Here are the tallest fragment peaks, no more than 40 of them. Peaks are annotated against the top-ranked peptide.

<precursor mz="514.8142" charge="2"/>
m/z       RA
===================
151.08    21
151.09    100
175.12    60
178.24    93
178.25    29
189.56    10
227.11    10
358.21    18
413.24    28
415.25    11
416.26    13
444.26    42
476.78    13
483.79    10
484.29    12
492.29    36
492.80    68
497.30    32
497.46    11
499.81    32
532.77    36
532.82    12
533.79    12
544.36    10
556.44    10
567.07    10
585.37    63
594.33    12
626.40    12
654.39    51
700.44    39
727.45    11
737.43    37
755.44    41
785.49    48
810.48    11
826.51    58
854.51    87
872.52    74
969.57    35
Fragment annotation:
y1+ +R: 175.12
y5+: 585.37
y7+ +SI: 785.49
y8+ +S: 872.52
b4+: 444.26
b6+ +PI: 654.39
b7+ +T: 755.44
b8+ +V: 854.51
y3-NH3+: 358.21
b2-NH3+: 227.11
b7-H2O+: 737.43
a4+: 416.26
a6+: 626.40
a8+: 826.51
Peptide call: RSSIPITVR, probability 99%
Chemical formula: C44H81N15O13
Calculated monoisotopic mass: 1027.6138 Da
Error: +0.0 ppm
Backbone bonds with an ion: 6 of 8
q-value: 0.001
Source protein: DNA replication licensing factor MCM5 (MCM5, P33992)
Precursor neutral mass: 1027.614 Da
Residues whose order the peaks leave open: S3-I4, P5-I6

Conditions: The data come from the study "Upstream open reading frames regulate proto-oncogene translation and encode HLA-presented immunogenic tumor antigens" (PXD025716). Sample species: Homo sapiens. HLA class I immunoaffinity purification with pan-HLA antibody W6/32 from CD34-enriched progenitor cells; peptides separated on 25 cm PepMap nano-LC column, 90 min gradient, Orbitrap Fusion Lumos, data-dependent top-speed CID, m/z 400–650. Sample conditions: material: CD34-enriched hematopoietic progenitor cells from mobilized blood; clinical group: benign (no hematological malignancy); extract: HLA class I peptides (W6/32 immunoaffinity); method: nano-LC-MS/MS, Orbitrap Fusion Lumos, CID, positive. Data were acquired on peptides that had not been treated with a protease. Ions fragmented via CID.